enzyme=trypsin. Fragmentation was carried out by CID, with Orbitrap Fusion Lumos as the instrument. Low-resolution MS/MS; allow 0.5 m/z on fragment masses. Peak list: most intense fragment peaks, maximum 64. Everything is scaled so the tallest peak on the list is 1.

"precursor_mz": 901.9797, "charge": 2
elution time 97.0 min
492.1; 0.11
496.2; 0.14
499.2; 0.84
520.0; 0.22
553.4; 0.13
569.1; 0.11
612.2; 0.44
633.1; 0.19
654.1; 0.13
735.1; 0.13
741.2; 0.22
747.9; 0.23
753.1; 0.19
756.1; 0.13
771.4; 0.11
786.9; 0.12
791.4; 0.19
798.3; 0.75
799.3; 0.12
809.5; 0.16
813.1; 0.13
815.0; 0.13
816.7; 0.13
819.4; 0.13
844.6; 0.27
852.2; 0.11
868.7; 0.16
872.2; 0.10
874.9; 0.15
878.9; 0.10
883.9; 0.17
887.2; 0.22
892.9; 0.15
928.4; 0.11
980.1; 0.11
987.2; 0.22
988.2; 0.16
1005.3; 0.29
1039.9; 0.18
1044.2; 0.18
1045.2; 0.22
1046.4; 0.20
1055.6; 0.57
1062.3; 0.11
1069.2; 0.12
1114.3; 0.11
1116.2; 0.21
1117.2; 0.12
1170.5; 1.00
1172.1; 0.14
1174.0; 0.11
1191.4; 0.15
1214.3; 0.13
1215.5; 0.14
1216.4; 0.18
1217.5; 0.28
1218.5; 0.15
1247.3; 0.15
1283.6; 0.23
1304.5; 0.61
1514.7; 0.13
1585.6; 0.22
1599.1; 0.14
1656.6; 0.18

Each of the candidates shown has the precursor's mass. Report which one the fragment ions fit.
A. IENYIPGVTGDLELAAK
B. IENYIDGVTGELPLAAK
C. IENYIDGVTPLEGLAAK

Selected: B, IENYIDGVTGELPLAAK. Ion types: b and y; matched: 11 for A, 17 for B and 12 for C.

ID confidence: secure, 99%
Peaks accounted for:
mz,ion
492.1,a4
499.2,y5
520.0,b4
612.2,y6
633.1,b5
741.2,y7
798.3,y8
799.3,y8 iso1
887.2,b8-NH3
892.9,precursor-H2O++
987.2,b9-H2O
988.2,b9-H2O iso1
1005.3,b9
1044.2,b10-H2O
1045.2,b10-NH3
1055.6,y11
1062.3,b10
1170.5,y12
1191.4,b11
1283.6,y13
1304.5,b12
1514.7,b14
1585.6,b15
1656.6,b16